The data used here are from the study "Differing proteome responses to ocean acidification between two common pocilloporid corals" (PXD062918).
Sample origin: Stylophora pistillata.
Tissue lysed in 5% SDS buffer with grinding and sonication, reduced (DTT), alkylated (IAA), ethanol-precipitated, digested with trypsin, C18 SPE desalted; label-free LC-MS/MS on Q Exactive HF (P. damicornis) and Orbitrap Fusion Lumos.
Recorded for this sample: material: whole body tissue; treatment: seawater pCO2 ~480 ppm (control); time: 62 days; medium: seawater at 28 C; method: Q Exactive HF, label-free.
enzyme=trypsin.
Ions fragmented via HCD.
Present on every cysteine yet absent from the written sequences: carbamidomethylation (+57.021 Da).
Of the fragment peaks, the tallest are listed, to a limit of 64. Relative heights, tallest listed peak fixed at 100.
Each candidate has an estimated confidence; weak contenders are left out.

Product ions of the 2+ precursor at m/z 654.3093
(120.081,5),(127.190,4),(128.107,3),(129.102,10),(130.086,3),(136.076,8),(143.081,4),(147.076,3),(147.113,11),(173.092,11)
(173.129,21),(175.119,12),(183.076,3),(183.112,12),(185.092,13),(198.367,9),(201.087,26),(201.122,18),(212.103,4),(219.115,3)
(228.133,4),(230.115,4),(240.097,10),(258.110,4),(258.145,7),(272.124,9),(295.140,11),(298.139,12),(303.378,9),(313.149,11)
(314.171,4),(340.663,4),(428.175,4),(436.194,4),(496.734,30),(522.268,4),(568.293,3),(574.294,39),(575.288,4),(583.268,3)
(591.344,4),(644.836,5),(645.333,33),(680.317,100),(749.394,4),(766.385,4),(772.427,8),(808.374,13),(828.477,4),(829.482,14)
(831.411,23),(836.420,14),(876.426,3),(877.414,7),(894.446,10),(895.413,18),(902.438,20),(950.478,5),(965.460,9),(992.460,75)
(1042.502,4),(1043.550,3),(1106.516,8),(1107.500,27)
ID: VTDPSQPFTCR
Posterior probability: 99%
PTMs: only the fixed ones
Molecular formula: C55H86N16O19S
Monoisotopic mass: 1306.5976 Da
Intensity explained: 50%
Backbone bonds with an ion: 8 of 10
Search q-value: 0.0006
From protein: Ankyrin-3 (Ank3, A0A2B4SBY2)
Observed mass: 1306.604 Da
Order not fixed by the main ion series: V1-T2, T9-C10
Interpreted peaks: 120.081 = imm F, 173.129 = a2, 175.119 = y1, 183.112 = b2-H2O, 185.092 = internal PS, 201.122 = b2, 295.140 = internal PSQ-H2O, 298.139 = b3-H2O, 313.149 = internal PSQ, 340.663 = y5^2, 428.175 = internal DPSQ, 436.194 = y3, 496.734 = y8^2, 583.268 = y4, 680.317 = y5, 808.374 = y6, 895.413 = y7, 992.460 = y8, 1107.500 = y9